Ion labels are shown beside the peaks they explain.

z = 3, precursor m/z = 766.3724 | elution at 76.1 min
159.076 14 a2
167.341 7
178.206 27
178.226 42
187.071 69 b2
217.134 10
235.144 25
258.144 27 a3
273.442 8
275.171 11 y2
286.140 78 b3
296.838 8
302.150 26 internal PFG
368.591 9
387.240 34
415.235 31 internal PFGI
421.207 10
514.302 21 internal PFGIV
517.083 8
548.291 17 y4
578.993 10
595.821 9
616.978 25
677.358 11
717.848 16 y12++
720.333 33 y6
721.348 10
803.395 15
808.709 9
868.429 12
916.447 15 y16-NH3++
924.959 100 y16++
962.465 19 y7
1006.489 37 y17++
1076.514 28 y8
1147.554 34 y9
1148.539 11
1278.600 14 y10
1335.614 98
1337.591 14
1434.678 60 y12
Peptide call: GEVYPFGIVGMANK[GG]GDC[Carbamidomethyl]LQK (confident)
Mods: a diglycine remnant of ubiquitin on K14 and carbamidomethylation on C17; Molecular formula: C100H157N27O31S2; Intensity explained: 61%; From protein: Cold shock domain-containing protein E1 (CSDE1, O75534); Residues: 629-648; Protein's organism: Homo sapiens

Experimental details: This sample is of Homo sapiens origin. Sample details: strain: HEK293T; material: cells; genotype: mysterin RING finger and ATPase mutant (H4014N/K2426A/K2775A) overexpression; extract: K-ε-GG ubiquitin remnant peptide enrichment. The proteins underwent trypsin digestion. Fragmentation: HCD; instrument: Orbitrap Fusion Lumos.